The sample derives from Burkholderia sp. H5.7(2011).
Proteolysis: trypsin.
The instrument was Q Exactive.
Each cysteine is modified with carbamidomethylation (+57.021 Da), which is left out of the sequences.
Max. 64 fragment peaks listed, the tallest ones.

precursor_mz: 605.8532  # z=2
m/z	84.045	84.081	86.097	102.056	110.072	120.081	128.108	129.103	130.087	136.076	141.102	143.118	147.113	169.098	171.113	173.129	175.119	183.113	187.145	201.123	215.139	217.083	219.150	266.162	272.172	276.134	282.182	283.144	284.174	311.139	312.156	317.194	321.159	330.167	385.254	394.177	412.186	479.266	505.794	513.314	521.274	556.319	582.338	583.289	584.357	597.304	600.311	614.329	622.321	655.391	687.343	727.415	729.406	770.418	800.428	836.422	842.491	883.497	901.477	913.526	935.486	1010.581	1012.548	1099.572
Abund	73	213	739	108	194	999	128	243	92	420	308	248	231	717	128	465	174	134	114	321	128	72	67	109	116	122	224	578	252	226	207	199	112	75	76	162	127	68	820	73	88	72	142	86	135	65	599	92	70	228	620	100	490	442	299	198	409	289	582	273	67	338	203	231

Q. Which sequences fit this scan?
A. VTPAIFNAIHK [near certain, 99%]

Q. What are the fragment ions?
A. 84.08 -> Imm-K-NH3; 86.10 -> Imm-L/I; 110.07 -> Imm-H; 120.08 -> Imm-F; 129.10 -> y1-H2O; 130.09 -> y1-NH3; 147.11 -> y1; 173.13 -> a2; 183.11 -> b2-H2O; 201.12 -> b2; 266.16 -> y2-H2O; 282.18 -> internal-PAI; 284.17 -> y2; 505.79 -> y9²⁺; 556.32 -> y10²⁺; 582.34 -> y5; 614.33 -> internal-PAIFNA; 729.41 -> y6; 842.49 -> y7; 913.53 -> y8; 1010.58 -> y9
Another precursor seems to contribute: ISELDAAQLPR [z=2] - 175.12 -> y1; 272.17 -> y2; 330.17 -> b3; 385.25 -> y3; 513.31 -> y4; 584.36 -> y5; 655.39 -> y6; 770.42 -> y7; 883.50 -> y8; 1012.55 -> y9; 1099.57 -> y10